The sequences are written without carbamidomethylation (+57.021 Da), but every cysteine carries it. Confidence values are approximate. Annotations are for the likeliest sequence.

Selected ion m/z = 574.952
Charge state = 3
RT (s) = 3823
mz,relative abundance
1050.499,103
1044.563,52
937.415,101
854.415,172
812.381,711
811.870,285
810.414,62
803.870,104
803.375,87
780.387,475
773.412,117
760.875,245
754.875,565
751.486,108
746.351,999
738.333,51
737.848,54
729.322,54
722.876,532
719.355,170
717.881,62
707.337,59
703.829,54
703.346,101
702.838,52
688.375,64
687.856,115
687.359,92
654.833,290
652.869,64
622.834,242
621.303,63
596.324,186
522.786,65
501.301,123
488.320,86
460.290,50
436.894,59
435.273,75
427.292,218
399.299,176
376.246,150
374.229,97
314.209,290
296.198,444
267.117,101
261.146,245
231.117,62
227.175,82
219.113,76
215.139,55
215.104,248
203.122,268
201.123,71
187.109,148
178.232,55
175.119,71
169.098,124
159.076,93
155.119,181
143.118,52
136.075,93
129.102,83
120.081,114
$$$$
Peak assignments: y1 = 175.119, y3 = 435.273, y8^2+ = 501.301, y10^2+ = 654.833, y11^2+ = 719.355, y12^2+ = 754.875, y13^2+ = 812.381, b2 = 215.104, y10-CH4SO^2+ = 622.834, y11-CH4SO^2+ = 687.359, y12-CH4SO^2+ = 722.876, y13-CH4SO^2+ = 780.387, y13-H2O^2+ = 803.375, y13-NH3^2+ = 803.870, a2 = 187.109, int(PVV) = 296.198, immonium F = 120.081, y11-CH4SO^2+ M+1 = 687.856
Hits: {"VDAECM[Oxidation]PVVRDFLR": "99%"}
Theoretical neutral mass: 1721.8229 Da
Protein: Galectin-3-binding protein (Lgals3bp, Q07797)
Position in protein: 197-210
Species: Mus musculus
Observed mass: 1721.834 Da

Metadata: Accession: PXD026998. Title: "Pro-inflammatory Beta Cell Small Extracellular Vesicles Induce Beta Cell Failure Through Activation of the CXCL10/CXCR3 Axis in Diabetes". The material is from Mus musculus. Pelleted small EVs lysed in 2% SDS, BCA quantified, trypsin digested overnight; nanoLC-MS/MS on Orbitrap Fusion Lumos in data-dependent mode; MaxQuant/Andromeda search against mouse SwissProt, label-free with match between runs. The sample: strain: MIN6; material: small extracellular vesicles from beta cells; treatment: pro-inflammatory cytokines. Proteolysis was carried out with trypsin. Data were collected with HCD fragmentation on Orbitrap Fusion Lumos.